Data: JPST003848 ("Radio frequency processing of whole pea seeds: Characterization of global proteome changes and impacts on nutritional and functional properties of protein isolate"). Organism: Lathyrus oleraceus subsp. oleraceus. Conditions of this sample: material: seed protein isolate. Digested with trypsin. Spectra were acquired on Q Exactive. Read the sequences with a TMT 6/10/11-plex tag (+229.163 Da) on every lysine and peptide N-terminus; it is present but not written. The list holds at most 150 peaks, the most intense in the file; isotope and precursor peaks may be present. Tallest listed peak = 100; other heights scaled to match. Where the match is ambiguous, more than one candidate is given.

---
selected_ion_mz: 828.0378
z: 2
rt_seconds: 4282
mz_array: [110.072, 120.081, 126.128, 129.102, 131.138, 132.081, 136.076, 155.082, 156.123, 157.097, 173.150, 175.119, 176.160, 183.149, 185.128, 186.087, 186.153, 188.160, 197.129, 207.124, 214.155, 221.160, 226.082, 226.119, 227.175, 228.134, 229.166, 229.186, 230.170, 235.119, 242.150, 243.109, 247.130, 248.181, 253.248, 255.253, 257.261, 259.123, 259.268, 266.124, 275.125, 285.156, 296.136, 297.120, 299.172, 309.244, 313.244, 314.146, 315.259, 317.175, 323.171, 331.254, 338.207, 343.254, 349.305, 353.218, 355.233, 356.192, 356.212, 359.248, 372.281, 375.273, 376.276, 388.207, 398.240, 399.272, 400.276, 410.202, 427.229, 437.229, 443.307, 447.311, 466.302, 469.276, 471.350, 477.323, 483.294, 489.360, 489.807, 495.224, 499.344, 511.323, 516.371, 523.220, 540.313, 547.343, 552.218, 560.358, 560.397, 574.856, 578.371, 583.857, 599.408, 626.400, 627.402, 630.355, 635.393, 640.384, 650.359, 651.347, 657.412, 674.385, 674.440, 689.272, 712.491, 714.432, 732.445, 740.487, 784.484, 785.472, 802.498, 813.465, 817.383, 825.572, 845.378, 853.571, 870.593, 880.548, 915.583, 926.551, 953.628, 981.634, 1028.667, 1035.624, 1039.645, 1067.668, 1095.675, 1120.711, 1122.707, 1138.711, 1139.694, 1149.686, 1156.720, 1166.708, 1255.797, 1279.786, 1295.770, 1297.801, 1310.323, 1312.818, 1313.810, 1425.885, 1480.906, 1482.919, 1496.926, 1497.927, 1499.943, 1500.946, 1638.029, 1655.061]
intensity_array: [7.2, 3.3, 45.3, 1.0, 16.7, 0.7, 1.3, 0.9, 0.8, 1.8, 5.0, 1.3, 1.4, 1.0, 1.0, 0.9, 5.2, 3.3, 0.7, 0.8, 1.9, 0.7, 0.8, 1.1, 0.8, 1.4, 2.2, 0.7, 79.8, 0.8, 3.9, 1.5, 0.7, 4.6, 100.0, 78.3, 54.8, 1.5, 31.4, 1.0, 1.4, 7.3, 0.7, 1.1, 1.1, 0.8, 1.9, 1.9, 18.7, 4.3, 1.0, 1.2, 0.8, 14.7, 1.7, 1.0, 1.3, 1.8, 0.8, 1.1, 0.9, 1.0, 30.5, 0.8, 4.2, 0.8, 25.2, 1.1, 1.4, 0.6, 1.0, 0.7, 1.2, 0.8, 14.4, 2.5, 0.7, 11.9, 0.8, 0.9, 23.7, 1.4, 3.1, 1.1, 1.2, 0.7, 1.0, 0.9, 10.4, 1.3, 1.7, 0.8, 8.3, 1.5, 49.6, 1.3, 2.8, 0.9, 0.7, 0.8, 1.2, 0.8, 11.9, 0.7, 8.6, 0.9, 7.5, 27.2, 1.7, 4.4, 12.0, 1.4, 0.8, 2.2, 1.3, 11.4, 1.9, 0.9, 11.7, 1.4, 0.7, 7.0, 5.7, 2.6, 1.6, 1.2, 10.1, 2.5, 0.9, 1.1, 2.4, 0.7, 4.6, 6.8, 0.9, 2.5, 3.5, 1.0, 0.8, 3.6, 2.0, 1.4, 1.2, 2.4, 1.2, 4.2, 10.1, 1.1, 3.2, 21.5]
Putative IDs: {"IGVQIIQNALK": "high"}
Chemical formula: C70[13C]8H137N17[15N]2O19
Calculated mass: 1654.0547 Da
Mass error: +3.8 ppm
Backbone bonds with an ion: 10 of 10
Measured neutral mass: 1654.061 Da
Assignments: 376.276 [y1]; 489.360 [y2]; 560.397 [y3]; 674.440 [y4]; 802.498 [y5]; 915.583 [y6]; 1028.667 [y7]; 1156.720 [y8]; 1255.797 [y9]; 1312.818 [y10]; 343.254 [b1]; 400.276 [b2]; 499.344 [b3]; 627.402 [b4]; 740.487 [b5]; 853.571 [b6]; 981.634 [b7]; 1095.675 [b8]; 1166.708 [b9]; 1279.786 [b10]; 359.248 [y1-NH3]; 657.412 [y4-NH3]; 785.472 [y5-NH3]; 1139.694 [y8-NH3]; 1149.686 [b9-NH3]; 315.259 [a1]; 372.281 [a2]; 471.350 [a3]; 599.408 [a4]; 712.491 [a5]; 825.572 [a6]; 953.628 [a7]; 1138.711 [a9]; 1655.061 [precursor]; 285.156 [int GVQ]; 299.172 [int NAL]; 314.146 [int QNA]; 355.233 [int QII]; 356.192 [int IQN]; 398.240 [int GVQI]; 427.229 [int IQNA]; 469.276 [int IIQN]; 483.294 [int QIIQ]; 230.170 [cleaved tag]; 126.128 [reporter ion]; 131.138 [reporter ion]